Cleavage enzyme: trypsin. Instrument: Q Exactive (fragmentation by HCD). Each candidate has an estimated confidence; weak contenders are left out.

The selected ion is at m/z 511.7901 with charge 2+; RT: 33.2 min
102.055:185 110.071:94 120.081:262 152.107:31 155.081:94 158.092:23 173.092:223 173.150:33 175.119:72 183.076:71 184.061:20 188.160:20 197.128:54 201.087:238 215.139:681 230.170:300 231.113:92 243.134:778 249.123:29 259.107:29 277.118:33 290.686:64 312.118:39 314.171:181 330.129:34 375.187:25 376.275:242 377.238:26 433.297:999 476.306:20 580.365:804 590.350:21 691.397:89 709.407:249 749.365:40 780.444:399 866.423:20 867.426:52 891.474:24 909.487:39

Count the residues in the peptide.
A total of 7 residues.

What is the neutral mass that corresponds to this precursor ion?
Taking the proton mass 1.00728 off the m/z and then multiplying by 2 gives 1021.566 Da.

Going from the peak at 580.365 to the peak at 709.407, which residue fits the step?
The two peaks differ by 129.042; this matches glutamate (E), residue mass 129.043.

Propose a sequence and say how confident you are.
{"LEAEFGK(tmt)": 0.99}

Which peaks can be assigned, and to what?
376.275  y1
433.297  y2
580.365  y3
709.407  y4
780.444  y5
909.487  y6
243.134  b2
314.171  b3
691.397  y4-H2O
891.474  y6-H2O
215.139  a2
173.092  internal-EA-CO
183.076  internal-EA-H2O
201.087  internal-EA
249.123  internal-EF-CO
259.107  internal-EF-H2O
277.118  internal-EF
312.118  internal-EAE-H2O
330.129  internal-EAE
102.055  immonium E
120.081  immonium F
230.170  cleaved tag